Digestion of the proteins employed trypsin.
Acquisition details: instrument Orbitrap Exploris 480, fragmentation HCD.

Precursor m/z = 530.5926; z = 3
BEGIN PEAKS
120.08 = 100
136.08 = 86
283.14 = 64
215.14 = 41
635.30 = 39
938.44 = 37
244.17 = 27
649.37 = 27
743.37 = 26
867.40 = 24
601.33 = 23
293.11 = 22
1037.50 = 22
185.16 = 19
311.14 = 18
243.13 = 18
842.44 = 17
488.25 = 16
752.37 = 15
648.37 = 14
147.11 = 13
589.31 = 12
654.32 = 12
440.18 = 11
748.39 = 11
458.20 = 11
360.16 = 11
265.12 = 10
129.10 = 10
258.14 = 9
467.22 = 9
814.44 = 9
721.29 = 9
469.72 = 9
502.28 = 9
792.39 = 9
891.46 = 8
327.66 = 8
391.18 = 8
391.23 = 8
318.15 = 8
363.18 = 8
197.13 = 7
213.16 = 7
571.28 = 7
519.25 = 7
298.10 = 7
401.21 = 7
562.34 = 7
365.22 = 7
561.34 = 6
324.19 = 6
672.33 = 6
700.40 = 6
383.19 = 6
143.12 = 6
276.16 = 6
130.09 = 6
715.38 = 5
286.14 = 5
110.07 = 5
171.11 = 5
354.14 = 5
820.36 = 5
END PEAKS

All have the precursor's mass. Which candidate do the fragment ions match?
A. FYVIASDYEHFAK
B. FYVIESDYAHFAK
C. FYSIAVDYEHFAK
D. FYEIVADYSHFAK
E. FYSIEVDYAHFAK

Final answer: D, FYEIVADYSHFAK.

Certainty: high, 99%
What each peak is:
147.11: y1
365.22: y3
502.28: y4
589.31: y5
752.37: y6
867.40: y7
938.44: y8
469.72: y8²⁺
1037.50: y9
519.25: y9²⁺
311.14: b2
440.18: b3
129.10: y1-H2O
130.09: y1-NH3
283.14: a2
143.12: int. VA-CO
171.11: int. VA
185.16: int. IV-CO
213.16: int. IV
215.14: int. EI-CO
243.13: int. EI
265.12: int. YE-CO
286.14: int. VAD
293.11: int. YE
110.07: H immonium
120.08: F immonium
136.08: Y immonium